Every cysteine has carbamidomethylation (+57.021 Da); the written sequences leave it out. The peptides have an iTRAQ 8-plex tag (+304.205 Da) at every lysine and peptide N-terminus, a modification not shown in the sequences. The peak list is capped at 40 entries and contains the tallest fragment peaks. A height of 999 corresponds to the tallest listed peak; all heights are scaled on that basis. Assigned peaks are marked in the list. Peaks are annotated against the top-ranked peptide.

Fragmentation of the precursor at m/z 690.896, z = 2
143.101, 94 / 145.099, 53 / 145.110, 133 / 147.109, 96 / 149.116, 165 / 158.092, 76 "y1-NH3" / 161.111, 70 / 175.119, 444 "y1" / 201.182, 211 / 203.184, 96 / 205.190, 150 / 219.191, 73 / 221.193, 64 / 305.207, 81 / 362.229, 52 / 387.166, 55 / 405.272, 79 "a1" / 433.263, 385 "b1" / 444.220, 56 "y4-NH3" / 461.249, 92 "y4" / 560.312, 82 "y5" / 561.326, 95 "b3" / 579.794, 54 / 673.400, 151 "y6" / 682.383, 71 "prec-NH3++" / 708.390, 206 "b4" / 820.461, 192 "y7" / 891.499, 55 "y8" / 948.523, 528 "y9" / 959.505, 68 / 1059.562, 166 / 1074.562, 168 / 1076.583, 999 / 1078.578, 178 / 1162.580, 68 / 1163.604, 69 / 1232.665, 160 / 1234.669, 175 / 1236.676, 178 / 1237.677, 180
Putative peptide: QGAFLVNTAR, 0.99
Modifications: only the fixed ones
Calculated mass: 1379.7828 Da
Precursor neutral mass: 1379.777 Da

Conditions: The digestion used trypsin. Instrument used: Q Exactive.